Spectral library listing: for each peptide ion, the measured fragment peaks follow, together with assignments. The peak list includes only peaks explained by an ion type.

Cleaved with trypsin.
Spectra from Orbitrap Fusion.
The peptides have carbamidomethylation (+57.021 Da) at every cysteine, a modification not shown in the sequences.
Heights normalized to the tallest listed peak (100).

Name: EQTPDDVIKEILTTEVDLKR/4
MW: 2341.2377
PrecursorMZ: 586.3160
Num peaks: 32
175.119 39 y1
185.092 21 PD-CO internal
208.652 19 y3^2
213.087 29 PD internal
215.139 21 LT internal
240.098 97 b2-H2O
258.108 17 b2
314.136 16 TPD internal
315.699 25 y5^2
328.114 31 PDD internal
341.146 25 b3-H2O
416.297 46 y3
427.183 36 PDDV internal
430.744 16 y7^2
481.268 42 y8^2
484.314 19 IKEI internal
496.780 24 y17^4
531.325 91 y4
537.811 46 y9^2
540.268 26 PDDVI internal
594.349 16 y10^2
630.395 84 y5
650.365 17 y11-NH3^2
662.038 41 y17^3
662.369 72 y17^3 M+1
722.923 33 y12^2
759.434 69 y6
779.465 18 y13^2
860.484 76 y7
886.510 18 y15^2
961.531 100 y8
1074.616 40 y9
Estimated confidence: 99%